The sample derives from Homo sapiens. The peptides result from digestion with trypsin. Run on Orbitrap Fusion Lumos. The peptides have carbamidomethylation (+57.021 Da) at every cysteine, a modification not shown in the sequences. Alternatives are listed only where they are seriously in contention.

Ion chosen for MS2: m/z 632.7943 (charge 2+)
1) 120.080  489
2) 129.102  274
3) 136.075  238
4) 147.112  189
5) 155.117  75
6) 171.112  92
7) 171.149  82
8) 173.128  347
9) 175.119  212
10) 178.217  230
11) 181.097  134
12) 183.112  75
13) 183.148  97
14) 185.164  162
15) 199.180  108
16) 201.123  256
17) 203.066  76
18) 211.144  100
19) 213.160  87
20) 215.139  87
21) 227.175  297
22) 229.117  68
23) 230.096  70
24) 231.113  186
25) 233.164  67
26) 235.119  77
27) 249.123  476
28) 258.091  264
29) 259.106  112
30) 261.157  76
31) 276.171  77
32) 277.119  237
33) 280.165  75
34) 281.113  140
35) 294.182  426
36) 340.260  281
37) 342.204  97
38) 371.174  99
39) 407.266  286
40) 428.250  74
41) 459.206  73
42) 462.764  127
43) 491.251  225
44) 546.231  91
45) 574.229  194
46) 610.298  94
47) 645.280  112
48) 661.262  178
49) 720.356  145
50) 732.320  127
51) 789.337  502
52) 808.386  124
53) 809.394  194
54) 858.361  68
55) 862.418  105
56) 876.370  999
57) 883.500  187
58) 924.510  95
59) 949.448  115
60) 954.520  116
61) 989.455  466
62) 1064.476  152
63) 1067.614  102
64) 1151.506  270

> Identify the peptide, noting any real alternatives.
LSDSYAHPLFD
Probability correct: 99%

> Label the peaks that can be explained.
{"y2 +FD": 281.113, "y4 +PL": 491.251, "y7 +YAH": 862.418, "y8 +S": 949.448, "y9 +D": 1064.476, "y10 +S": 1151.506, "b2 +LS": 201.123, "y5-H2O": 610.298, "b2-H2O": 183.112, "a2": 173.128, "Imm-F": 120.080, "Imm-Y": 136.075}